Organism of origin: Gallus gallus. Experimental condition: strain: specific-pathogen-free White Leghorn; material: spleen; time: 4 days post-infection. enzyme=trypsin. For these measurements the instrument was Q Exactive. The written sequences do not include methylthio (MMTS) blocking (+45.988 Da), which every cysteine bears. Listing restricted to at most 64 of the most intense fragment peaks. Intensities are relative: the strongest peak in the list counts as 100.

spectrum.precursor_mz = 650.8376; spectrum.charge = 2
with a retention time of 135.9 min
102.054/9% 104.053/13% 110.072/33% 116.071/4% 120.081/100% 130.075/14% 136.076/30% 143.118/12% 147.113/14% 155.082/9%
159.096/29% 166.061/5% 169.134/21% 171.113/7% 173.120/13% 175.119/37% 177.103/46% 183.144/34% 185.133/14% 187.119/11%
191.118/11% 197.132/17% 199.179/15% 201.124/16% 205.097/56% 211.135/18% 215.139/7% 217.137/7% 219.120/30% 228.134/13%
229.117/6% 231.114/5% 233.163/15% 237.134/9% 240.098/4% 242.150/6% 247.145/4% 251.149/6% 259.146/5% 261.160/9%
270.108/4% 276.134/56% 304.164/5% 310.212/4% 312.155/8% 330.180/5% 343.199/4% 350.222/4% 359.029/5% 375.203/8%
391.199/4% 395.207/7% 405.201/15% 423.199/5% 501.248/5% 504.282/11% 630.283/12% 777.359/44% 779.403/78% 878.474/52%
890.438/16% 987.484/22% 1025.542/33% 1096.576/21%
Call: GFAFVQFVTER
Assignment confidence: 99%
Theoretical neutral mass: 1299.6612 Da
Mass error: -0.4 ppm
Explained intensity: 49%
Cleavages seen: 7 of 10
Protein match: Heteroous nuclear ribonucleoprotein C (HNRNPC, A0A8V0X7I3)
Protein positions: 51-61
Organism: Gallus gallus
Neutral mass: 1299.661 Da
Assignments:
102.054/9% [imm(E)] 104.053/13% [unknown] 110.072/33% [unknown] 116.071/4% [unknown] 120.081/100% [imm(F)] 130.075/14% [unknown] 136.076/30% [unknown] 143.118/12% [unknown] 147.113/14% [unknown] 155.082/9% [unknown]
159.096/29% [unknown] 166.061/5% [unknown] 169.134/21% [unknown] 171.113/7% [unknown] 173.120/13% [unknown] 175.119/37% [y1] 177.103/46% [a2] 183.144/34% [unknown] 185.133/14% [unknown] 187.119/11% [unknown]
191.118/11% [unknown] 197.132/17% [unknown] 199.179/15% [unknown] 201.124/16% [internal VT] 205.097/56% [b2] 211.135/18% [unknown] 215.139/7% [unknown] 217.137/7% [unknown] 219.120/30% [unknown] 228.134/13% [internal VQ]
229.117/6% [unknown] 231.114/5% [unknown] 233.163/15% [unknown] 237.134/9% [unknown] 240.098/4% [unknown] 242.150/6% [unknown] 247.145/4% [internal FV] 251.149/6% [unknown] 259.146/5% [unknown] 261.160/9% [unknown]
270.108/4% [unknown] 276.134/56% [b3] 304.164/5% [y2] 310.212/4% [unknown] 312.155/8% [unknown] 330.180/5% [unknown] 343.199/4% [unknown] 350.222/4% [unknown] 359.029/5% [unknown] 375.203/8% [internal FVQ]
391.199/4% [unknown] 395.207/7% [a4] 405.201/15% [unknown] 423.199/5% [b4] 501.248/5% [unknown] 504.282/11% [y4] 630.283/12% [unknown] 777.359/44% [unknown] 779.403/78% [y6] 878.474/52% [y7]
890.438/16% [unknown] 987.484/22% [unknown] 1025.542/33% [y8] 1096.576/21% [y9]